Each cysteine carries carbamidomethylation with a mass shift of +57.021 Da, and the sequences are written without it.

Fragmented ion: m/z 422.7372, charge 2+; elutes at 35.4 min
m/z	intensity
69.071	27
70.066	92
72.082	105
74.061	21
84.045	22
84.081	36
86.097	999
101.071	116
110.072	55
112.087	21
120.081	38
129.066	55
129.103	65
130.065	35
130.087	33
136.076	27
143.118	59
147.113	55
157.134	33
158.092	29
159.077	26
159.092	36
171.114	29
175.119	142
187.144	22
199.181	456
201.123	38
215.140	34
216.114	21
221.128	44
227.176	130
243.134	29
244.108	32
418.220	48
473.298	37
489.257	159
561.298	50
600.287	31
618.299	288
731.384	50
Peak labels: 175.119 y1 +R; 418.220 y3 +GW; 489.257 y4 +A; 618.299 y5 +E; 731.384 y6 +L; 227.176 b2 +IL; 158.092 y1-NH3; 600.287 y5-H2O; 199.181 a2; 101.071 int AG-CO; 129.066 int AG; 215.140 int LE-CO; 216.114 int GW-CO; 243.134 int LE; 244.108 int GW; 84.045 imm. E-H2O; 86.097 imm. L/I; 112.087 imm. R-NH3; 159.092 imm. W
Peptide matches:
1. ILEAGWR, 99%
Modified residues: none
Molecular formula: C39H61N11O10
Theoretical neutral mass: 843.4603 Da
Explained intensity: 74%
Source protein: NADH dehydrogenase/NAD(P)H nitroreductase (FRAAL2428, Q0RN18)
Protein's organism: Frankia alni
Order not shown by the fragments: G5-W6

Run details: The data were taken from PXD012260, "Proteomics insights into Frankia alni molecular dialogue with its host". The sample analysed here came from Frankia alni ACN14a. The sample: strain: ACN14a. enzyme=trypsin. Mass spectrometer used: Q Exactive.